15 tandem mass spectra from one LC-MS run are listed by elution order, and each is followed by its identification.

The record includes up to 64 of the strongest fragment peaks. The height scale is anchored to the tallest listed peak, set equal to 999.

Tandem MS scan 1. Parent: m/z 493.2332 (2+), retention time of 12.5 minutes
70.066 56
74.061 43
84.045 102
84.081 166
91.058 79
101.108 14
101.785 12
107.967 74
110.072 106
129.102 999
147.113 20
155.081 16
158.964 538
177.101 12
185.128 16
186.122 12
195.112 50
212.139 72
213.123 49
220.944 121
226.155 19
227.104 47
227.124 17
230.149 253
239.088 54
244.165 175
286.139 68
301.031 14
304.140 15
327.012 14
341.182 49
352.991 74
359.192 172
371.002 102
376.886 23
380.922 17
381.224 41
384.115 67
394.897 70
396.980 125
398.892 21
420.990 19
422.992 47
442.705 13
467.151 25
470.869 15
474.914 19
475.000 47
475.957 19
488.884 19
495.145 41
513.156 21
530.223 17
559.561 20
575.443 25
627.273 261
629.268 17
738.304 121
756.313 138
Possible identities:
1. TKEPC[+45.9877]HPK (prob. 90%)
Peaks accounted for: y_1+ 147.113; y_2+ 244.165; y_3+ 381.224; y_4+ 530.223; y_5+ 627.273; y_6+ 756.313; y_7++ 442.705; b_2+ 230.149; b_3+ 359.192; y_1-H2O+ 129.102; y_2-H2O+ 226.155; y_6-H2O+ 738.304; b_2-H2O+ 212.139; b_2-NH3+ 213.123; b_3-H2O+ 341.182; a_1+ 74.061; int(PC[+45.9877]H) 384.115; int(EPC[+45.9877]H) 513.156; Imm-P 70.066; Imm-E-H2O 84.045; Imm-K-NH3 84.081; Imm-K 101.108; Imm-H 110.072

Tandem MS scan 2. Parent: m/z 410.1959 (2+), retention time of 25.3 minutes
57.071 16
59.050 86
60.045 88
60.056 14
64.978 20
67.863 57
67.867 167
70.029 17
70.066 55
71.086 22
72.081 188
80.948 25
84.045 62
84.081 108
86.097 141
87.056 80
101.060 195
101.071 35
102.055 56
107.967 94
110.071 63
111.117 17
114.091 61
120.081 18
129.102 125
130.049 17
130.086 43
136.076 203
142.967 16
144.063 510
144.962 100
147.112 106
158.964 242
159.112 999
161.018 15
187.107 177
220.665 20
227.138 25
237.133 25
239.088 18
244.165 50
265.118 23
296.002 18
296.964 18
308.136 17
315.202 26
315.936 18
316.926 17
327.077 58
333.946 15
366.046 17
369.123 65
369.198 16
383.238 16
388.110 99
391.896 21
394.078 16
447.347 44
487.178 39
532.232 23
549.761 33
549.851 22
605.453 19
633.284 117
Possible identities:
1. SVTC[+45.9877]HVK (prob. 90%)
Peaks accounted for: y_1+ 147.112; y_3+ 383.238; y_4+ 532.232; y_5+ 633.284; b_2+ 187.107; y_1-H2O+ 129.102; y_1-NH3+ 130.086; y_5-H2O++ 308.136; a_1+ 60.045; a_2+ 159.112; int(TC[+45.9877]H) 388.110; int(VTC[+45.9877]H) 487.178; Imm-V 72.081; Imm-K-NH3 84.081; Imm-H 110.071

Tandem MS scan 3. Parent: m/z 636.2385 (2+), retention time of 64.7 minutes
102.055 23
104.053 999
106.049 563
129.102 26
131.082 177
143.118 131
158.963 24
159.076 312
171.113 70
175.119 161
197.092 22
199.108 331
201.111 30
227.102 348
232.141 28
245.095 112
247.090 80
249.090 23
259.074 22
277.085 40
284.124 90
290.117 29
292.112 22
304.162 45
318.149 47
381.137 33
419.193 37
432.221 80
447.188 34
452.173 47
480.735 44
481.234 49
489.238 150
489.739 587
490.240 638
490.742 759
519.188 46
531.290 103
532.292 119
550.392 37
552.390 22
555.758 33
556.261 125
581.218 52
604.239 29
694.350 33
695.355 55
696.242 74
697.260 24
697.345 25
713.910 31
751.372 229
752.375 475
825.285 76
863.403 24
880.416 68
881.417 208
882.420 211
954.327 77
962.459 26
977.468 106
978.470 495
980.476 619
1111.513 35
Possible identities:
1. GIM[+15.9949]EEDEAC[+45.9877]GR (prob. 90%)
Peaks accounted for: y_1+ 175.119; y_2+ 232.141; y_3+ 381.137; y_4+ 452.173; y_5+ 581.218; y_6+ 696.242; y_7+ 825.285; y_8+ 954.327; b_2+ 171.113; b_3+ 318.149; b_4+ 447.188; a_2+ 143.118; a_4+ 419.193; p-CH4SO++ 604.239; Imm-E 102.055; Imm-M 104.053

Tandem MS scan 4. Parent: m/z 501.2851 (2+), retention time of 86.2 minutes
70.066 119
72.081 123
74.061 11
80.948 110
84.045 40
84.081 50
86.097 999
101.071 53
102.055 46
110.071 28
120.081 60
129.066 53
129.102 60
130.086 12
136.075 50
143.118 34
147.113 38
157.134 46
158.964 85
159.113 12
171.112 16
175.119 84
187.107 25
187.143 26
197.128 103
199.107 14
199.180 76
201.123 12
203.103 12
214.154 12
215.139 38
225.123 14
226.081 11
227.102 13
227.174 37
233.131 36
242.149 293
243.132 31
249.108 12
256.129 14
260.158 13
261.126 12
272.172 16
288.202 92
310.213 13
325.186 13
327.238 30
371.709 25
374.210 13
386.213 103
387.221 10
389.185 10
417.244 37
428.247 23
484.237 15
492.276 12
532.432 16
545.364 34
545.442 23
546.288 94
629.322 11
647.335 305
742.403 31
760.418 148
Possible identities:
1. AGLLTEEIR (prob. 99%)
Error: +0.3 ppm
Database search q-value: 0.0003
Peaks accounted for: y_1+ 175.119; y_2+ 288.202; y_3+ 417.244; y_4+ 546.288; y_5+ 647.335; y_6+ 760.418; b_2+ 129.066; b_3+ 242.149; y_5-H2O+ 629.322; y_6-H2O+ 742.403; y_6-H2O++ 371.709; y_7-H2O++ 428.247; a_2+ 101.071; a_3+ 214.154; p-H2O++ 492.276; int(GL-CO) 143.118; int(GL) 171.112; int(LT-CO) 187.143; int(LT-H2O) 197.128; int(LL-CO) 199.180; int(LT) 215.139; int(EI-H2O) 225.123; int(LL) 227.174; int(EI) 243.132; Imm-T 74.061; Imm-E-H2O 84.045; Imm-L/I 86.097; Imm-E 102.055

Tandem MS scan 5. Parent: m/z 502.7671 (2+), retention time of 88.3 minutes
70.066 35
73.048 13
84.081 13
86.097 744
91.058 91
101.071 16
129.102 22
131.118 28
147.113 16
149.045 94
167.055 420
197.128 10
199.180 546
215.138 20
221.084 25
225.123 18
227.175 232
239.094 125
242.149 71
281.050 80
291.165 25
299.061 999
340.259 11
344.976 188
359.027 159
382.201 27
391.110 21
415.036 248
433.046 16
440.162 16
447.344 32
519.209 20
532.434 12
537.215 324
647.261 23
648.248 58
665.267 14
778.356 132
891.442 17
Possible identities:
1. IILQPC[+45.9877]GSK (prob. 90%)
Peaks accounted for: y_1+ 147.113; y_3+ 291.165; y_4+ 440.162; y_5+ 537.215; y_6+ 665.267; y_7+ 778.356; y_8+ 891.442; b_2+ 227.175; b_3+ 340.259; y_1-H2O+ 129.102; y_5-H2O+ 519.209; y_6-H2O+ 647.261; y_6-NH3+ 648.248; a_2+ 199.180; int(LQ) 242.149; int(PC[+45.9877]GS) 391.110; Imm-P 70.066; Imm-K-NH3 84.081; Imm-L/I 86.097; Imm-Q 101.071

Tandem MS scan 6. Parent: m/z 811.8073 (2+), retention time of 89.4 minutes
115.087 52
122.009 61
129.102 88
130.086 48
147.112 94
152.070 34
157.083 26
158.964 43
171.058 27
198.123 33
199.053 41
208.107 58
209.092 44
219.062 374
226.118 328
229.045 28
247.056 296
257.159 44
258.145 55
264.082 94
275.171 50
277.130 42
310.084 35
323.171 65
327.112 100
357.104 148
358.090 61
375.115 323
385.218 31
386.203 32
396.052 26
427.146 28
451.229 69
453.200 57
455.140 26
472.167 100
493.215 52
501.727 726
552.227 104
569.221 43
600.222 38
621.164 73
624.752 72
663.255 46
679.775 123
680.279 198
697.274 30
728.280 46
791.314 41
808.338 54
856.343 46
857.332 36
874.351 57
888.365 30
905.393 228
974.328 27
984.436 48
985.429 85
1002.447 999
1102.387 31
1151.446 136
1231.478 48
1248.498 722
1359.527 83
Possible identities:
1. C[+45.9877]PQPC[+45.9877]PPQQC[+45.9877]QQK (prob. 90%)
Peaks accounted for: y_1+ 147.112; y_2+ 275.171; y_4+ 552.227; y_5+ 680.279; y_6+ 808.338; y_7+ 905.393; y_7++ 453.200; y_8+ 1002.447; y_8++ 501.727; y_9+ 1151.446; y_10+ 1248.498; y_10++ 624.752; b_2+ 247.056; b_3+ 375.115; b_4+ 472.167; b_5+ 621.164; y_1-H2O+ 129.102; y_1-NH3+ 130.086; y_2-H2O+ 257.159; y_2-NH3+ 258.145; y_3-H2O+ 385.218; y_3-NH3+ 386.203; y_5-NH3+ 663.255; y_6-NH3+ 791.314; y_7-NH3+ 888.365; y_8-NH3+ 985.429; y_8-NH3++ 493.215; y_10-NH3+ 1231.478; y_11-NH3+ 1359.527; b_2-H2O+ 229.045; b_3-H2O+ 357.104; b_3-NH3+ 358.090; b_4-NH3+ 455.140; a_1+ 122.009; a_2+ 219.062; int(PQ-CO) 198.123; int(PQ) 226.118; int(PQP) 323.171; int(PPQQ) 451.229; int(PQPC[+45.9877]P) 569.221; int(PPQQC[+45.9877]) 600.222; int(PC[+45.9877]PPQQ) 697.274; int(PPQQC[+45.9877]Q) 728.280

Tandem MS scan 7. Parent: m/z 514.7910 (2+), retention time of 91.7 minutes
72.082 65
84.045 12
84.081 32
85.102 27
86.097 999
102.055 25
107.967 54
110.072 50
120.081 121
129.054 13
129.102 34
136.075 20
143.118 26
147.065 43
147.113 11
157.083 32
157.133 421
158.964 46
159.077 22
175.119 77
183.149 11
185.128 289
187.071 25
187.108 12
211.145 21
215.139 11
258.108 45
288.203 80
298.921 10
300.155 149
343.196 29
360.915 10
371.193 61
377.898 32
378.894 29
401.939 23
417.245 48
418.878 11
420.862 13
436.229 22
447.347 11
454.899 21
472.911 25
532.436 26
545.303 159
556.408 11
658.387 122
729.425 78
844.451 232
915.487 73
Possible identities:
1. LADALQELR (prob. 99%)
Error: +1.2 ppm
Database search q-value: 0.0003
Peaks accounted for: y_1+ 175.119; y_2+ 288.203; y_3+ 417.245; y_4+ 545.303; y_5+ 658.387; y_6+ 729.425; y_7+ 844.451; y_8+ 915.487; b_2+ 185.128; b_3+ 300.155; b_4+ 371.193; a_2+ 157.133; a_4+ 343.196; int(AD-CO) 159.077; int(AD) 187.071; int(QE) 258.108; Imm-E-H2O 84.045; Imm-L/I 86.097; Imm-E 102.055

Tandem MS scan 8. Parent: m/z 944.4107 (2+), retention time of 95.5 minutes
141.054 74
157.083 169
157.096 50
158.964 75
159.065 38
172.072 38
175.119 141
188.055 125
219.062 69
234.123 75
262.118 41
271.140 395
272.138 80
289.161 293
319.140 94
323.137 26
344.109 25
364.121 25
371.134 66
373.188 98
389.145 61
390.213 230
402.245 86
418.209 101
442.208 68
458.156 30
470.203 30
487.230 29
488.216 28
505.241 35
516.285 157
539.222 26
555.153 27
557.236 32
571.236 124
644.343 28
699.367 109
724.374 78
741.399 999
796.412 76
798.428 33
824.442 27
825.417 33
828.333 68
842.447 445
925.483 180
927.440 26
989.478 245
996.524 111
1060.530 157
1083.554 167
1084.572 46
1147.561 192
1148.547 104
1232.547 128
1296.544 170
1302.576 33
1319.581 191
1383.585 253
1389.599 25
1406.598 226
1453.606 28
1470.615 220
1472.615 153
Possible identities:
1. VGNFSSC[+45.9877]SAM[+15.9949]TPQNLNR (prob. 90%)
Peaks accounted for: y_1+ 175.119; y_2+ 289.161; y_3+ 402.245; y_4+ 516.285; y_5+ 644.343; y_6+ 741.399; y_7+ 842.447; y_8+ 989.478; y_9+ 1060.530; y_10+ 1147.561; y_11+ 1296.544; y_12+ 1383.585; y_13+ 1470.615; b_2+ 157.096; b_3+ 271.140; b_4+ 418.209; b_5+ 505.241; y_2-NH3+ 272.138; y_6-NH3+ 724.374; y_7-H2O+ 824.442; y_7-NH3+ 825.417; y_8-CH4SO+ 925.483; y_9-CH4SO+ 996.524; y_10-CH4SO+ 1083.554; y_11-CH4SO+ 1232.547; y_12-CH4SO+ 1319.581; y_13-NH3+ 1453.606; b_5-H2O+ 487.230; b_5-NH3+ 488.216; a_4+ 390.213; int(GN) 172.072; int(NF-CO) 234.123; int(NF) 262.118; int(GNF) 319.140

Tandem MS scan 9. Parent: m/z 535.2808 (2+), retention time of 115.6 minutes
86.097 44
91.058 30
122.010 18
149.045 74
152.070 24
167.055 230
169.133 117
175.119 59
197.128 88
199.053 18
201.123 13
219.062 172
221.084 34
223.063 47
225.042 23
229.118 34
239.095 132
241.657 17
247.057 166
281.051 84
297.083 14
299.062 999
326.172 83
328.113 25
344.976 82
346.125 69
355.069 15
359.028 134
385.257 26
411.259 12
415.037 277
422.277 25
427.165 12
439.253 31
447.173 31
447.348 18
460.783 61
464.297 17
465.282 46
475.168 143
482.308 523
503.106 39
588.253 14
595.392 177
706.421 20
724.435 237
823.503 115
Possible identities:
1. C[+45.9877]PVEIPPIR (prob. 90%)
Peaks accounted for: y_1+ 175.119; y_3+ 385.257; y_4+ 482.308; y_4++ 241.657; y_5+ 595.392; y_6+ 724.435; y_7+ 823.503; y_8++ 460.783; b_2+ 247.057; b_3+ 346.125; b_4+ 475.168; b_5+ 588.253; y_4-H2O+ 464.297; y_4-NH3+ 465.282; y_6-H2O+ 706.421; b_3-H2O+ 328.113; a_1+ 122.010; a_2+ 219.062; a_4+ 447.173; int(PV-CO) 169.133; int(PV) 197.128; int(VE-CO) 201.123; int(VE) 229.118; int(PVE) 326.172; int(PVEI) 439.253; Imm-L/I 86.097

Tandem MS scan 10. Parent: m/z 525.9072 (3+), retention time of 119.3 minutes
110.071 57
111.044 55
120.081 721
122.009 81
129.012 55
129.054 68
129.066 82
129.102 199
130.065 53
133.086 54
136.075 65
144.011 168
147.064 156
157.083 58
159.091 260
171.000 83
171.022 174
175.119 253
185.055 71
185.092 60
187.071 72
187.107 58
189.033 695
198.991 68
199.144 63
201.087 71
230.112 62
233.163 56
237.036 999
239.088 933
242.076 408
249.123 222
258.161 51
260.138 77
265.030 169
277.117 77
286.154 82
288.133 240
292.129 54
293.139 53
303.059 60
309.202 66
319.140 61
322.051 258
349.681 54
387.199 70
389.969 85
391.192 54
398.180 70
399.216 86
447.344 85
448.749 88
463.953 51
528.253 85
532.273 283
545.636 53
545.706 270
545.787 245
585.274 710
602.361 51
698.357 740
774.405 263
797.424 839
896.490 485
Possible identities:
1. DC[+45.9877]GATWVVLGHSER (prob. 90%)
Peaks accounted for: y_1+ 175.119; y_3+ 391.192; y_4+ 528.253; y_5+ 585.274; y_5++ 293.139; y_6+ 698.357; y_6++ 349.681; y_7+ 797.424; y_7++ 399.216; y_8+ 896.490; y_8++ 448.749; b_2+ 265.030; b_3+ 322.051; y_2-H2O+ 286.154; a_2+ 237.036; int(GA) 129.066; int(VV) 199.144; int(GAT) 230.112; int(TW-CO) 260.138; int(TW) 288.133; int(TWV) 387.199; Imm-H 110.071; Imm-W 159.091

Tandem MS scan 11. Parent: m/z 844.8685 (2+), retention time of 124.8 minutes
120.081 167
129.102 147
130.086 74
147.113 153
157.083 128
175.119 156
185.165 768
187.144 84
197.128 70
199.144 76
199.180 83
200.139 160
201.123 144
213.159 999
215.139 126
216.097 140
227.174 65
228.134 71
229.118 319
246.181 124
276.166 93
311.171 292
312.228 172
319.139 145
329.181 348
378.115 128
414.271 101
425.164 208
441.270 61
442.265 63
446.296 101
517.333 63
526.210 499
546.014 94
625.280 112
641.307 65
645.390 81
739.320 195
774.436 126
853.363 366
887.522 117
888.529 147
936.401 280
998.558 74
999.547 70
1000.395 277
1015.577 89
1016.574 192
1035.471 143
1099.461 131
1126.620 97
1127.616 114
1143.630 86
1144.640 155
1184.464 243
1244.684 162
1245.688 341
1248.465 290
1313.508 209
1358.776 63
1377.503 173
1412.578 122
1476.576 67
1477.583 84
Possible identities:
1. LVVEC[+45.9877]VM[+15.9949]NNVTC[+45.9877]TR (prob. 90%)
Peaks accounted for: y_1+ 175.119; y_2+ 276.166; y_3+ 425.164; y_4+ 526.210; y_5+ 625.280; y_6+ 739.320; y_7+ 853.363; y_8+ 1000.395; y_9+ 1099.461; y_10+ 1248.465; y_11+ 1377.503; y_12+ 1476.576; b_2+ 213.159; b_3+ 312.228; b_4+ 441.270; y_8-CH4SO+ 936.401; y_9-CH4SO+ 1035.471; y_10-CH4SO+ 1184.464; y_11-CH4SO+ 1313.508; y_12-CH4SO+ 1412.578; a_2+ 185.165; int(VV) 199.144; int(VT) 201.123; int(VE) 229.118; int(VEC[+45.9877]) 378.115; y_12+ isotope 1477.583
Probably co-isolated: ITNLTQQLEQASIVK (2+), giving y_1+ 147.113; b_2+ 215.139; y_2+ 246.181; b_3+ 329.181; b_4+ 442.265; y_4+ 446.296; y_5+ 517.333; y_6+ 645.390; y_7+ 774.436; y_8+ 887.522; y_9+ 1015.577; y_10+ 1143.630; y_11+ 1244.684

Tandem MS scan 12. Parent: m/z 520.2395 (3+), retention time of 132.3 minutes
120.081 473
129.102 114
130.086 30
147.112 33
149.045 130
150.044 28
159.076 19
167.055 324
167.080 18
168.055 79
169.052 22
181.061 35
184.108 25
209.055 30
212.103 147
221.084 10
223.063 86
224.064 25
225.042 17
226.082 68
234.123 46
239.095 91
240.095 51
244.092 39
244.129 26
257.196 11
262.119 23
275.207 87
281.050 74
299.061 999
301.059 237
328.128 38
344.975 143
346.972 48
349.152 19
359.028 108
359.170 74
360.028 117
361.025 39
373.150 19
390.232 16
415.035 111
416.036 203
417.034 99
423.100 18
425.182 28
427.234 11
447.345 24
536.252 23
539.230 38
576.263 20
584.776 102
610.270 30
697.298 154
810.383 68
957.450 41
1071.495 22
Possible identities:
1. ENFPNFLSAC[+45.9877]DKK (prob. 90%)
Peaks accounted for: y_1+ 147.112; y_2+ 275.207; y_3+ 390.232; y_4+ 539.230; y_5+ 610.270; y_6+ 697.298; y_6++ 349.152; y_7+ 810.383; y_8+ 957.450; y_9+ 1071.495; y_9++ 536.252; y_10++ 584.776; b_2+ 244.092; y_1-H2O+ 129.102; y_1-NH3+ 130.086; y_2-H2O+ 257.196; y_10-NH3++ 576.263; b_2-H2O+ 226.082; b_3-H2O+ 373.150; int(NFP) 359.170; int(SAC[+45.9877]D) 423.100; Imm-F 120.081

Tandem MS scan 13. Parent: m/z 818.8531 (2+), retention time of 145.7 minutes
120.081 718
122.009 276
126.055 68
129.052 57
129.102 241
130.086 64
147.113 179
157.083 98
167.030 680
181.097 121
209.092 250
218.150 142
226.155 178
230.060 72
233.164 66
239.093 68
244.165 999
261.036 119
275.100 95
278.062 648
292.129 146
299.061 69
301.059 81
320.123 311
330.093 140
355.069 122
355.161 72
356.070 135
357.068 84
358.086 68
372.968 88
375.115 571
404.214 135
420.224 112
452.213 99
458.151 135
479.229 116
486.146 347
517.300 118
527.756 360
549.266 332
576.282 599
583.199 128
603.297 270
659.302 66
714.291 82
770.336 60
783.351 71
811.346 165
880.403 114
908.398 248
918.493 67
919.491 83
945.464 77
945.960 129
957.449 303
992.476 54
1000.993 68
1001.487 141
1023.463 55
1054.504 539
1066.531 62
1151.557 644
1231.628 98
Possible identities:
1. [-17.0265]-QPC[+45.9877]QPPPQEPC[+45.9877]IPK (prob. 90%)
Peaks accounted for: y_1+ 147.113; y_2+ 244.165; y_5+ 603.297; y_8+ 957.449; y_8++ 479.229; y_9+ 1054.504; y_9++ 527.756; y_10+ 1151.557; y_10++ 576.282; b_2+ 209.092; b_3+ 358.086; b_4+ 486.146; b_5+ 583.199; y_1-H2O+ 129.102; y_1-NH3+ 130.086; y_2-H2O+ 226.155; a_2+ 181.097; a_3+ 330.093; a_4+ 458.151; int(PQE) 355.161; int(PC[+45.9877]Q) 375.115; int(QPPP) 420.224; int(PPQE) 452.213; int(PPPQE) 549.266; int(PQEPC[+45.9877]I) 714.291

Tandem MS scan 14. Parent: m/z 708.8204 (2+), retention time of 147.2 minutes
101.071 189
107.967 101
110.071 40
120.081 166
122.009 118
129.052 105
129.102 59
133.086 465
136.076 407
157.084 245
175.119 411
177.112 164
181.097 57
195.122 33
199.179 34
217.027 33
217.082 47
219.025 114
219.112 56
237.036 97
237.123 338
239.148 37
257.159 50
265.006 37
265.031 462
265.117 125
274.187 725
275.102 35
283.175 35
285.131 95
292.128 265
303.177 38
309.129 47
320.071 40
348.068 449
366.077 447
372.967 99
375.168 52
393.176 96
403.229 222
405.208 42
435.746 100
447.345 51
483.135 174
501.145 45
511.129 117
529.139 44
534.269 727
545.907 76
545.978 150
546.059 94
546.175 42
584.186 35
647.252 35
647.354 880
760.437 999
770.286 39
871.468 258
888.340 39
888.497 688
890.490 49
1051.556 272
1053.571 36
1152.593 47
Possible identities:
1. C[+45.9877]DTYQLIMEVR (prob. 90%)
Peaks accounted for: y_1+ 175.119; y_2+ 274.187; y_3+ 403.229; y_4+ 534.269; y_5+ 647.354; y_6+ 760.437; y_7+ 888.497; y_8+ 1051.556; b_2+ 265.031; b_3+ 366.077; b_4+ 529.139; b_6+ 770.286; y_2-NH3+ 257.159; y_7-NH3+ 871.468; y_7-H2O++ 435.746; b_3-H2O+ 348.068; b_4-H2O+ 511.129; a_1+ 122.009; a_2+ 237.036; a_4+ 501.145; int(DT) 217.082; int(TY-CO) 237.123; int(TY) 265.117; int(YQ) 292.128; int(TYQ-H2O) 375.168; int(TYQ) 393.176; Imm-Q 101.071; Imm-Y 136.076

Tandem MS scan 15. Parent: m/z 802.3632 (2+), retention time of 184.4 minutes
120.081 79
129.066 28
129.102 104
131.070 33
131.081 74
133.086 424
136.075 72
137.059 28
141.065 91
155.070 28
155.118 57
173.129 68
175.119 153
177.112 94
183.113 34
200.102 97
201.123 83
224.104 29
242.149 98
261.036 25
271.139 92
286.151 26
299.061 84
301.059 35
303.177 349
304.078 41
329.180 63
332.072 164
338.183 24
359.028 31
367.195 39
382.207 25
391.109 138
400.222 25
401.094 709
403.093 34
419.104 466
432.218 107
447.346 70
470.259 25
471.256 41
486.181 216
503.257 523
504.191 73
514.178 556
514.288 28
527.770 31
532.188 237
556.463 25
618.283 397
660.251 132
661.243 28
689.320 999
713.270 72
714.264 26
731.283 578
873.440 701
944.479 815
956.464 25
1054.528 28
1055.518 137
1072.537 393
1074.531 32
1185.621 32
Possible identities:
1. [-17.0265]-QC[+45.9877]ASLQAAIADAEQR (prob. 90%)
Peaks accounted for: y_1+ 175.119; y_2+ 303.177; y_3+ 432.218; y_4+ 503.257; y_5+ 618.283; y_6+ 689.320; y_8+ 873.440; y_9+ 944.479; y_10+ 1072.537; y_11+ 1185.621; b_2+ 261.036; b_3+ 332.072; b_4+ 419.104; b_5+ 532.188; b_6+ 660.251; b_7+ 731.283; y_2-NH3+ 286.151; y_10-H2O+ 1054.528; y_10-NH3+ 1055.518; y_10-H2O++ 527.770; b_4-H2O+ 401.094; b_5-H2O+ 514.178; b_7-H2O+ 713.270; b_7-NH3+ 714.264; a_3+ 304.078; a_4+ 391.109; a_5+ 504.191; int(SL-CO) 173.129; int(SL-H2O) 183.113; int(QA) 200.102; int(SL) 201.123; int(LQ) 242.149; int(QAA) 271.139; int(SLQ) 329.180

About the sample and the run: Protein digestion was performed with trypsin. The mass spectrometer used was Q Exactive, with HCD as the fragmentation method.